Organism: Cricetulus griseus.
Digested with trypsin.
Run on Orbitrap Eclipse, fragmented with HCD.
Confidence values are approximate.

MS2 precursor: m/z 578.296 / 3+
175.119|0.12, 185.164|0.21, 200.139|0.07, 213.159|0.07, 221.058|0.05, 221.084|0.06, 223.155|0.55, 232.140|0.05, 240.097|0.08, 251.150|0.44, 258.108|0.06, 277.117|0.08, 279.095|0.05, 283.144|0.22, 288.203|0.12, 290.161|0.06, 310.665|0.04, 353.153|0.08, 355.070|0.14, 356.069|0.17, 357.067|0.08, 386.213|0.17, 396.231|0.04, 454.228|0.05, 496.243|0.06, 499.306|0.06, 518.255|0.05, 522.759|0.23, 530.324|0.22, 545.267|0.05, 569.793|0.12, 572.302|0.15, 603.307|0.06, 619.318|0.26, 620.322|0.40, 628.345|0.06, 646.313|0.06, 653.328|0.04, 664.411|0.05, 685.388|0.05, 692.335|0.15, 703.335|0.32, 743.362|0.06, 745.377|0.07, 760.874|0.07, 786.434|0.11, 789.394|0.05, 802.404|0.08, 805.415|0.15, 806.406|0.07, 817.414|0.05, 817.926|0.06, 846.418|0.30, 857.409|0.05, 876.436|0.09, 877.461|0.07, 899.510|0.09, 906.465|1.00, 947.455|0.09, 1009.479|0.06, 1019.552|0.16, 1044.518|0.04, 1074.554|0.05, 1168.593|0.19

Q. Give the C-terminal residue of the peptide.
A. The residue is arginine (R).

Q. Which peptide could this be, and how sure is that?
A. VLSQHPTINDELPNR, 90%

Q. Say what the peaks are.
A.
| m/z | ion |
|---|---|
| 185.164 | a2 |
| 1168.593 | y10 |
| 386.213 | y3 |
| 572.302 | parent-H2O+++ |
| 175.119 | y1 |
| 760.874 | y13++ |
| 213.159 | b2 |
| 628.345 | y5 |
| 743.362 | y6 |
| 857.409 | y7 |
| 817.414 | y14++ |
| 653.328 | y11++ |

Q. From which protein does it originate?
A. Flavin-containing monooxygenase 5 (Fmo5, G3HP87), residues 278 to 292.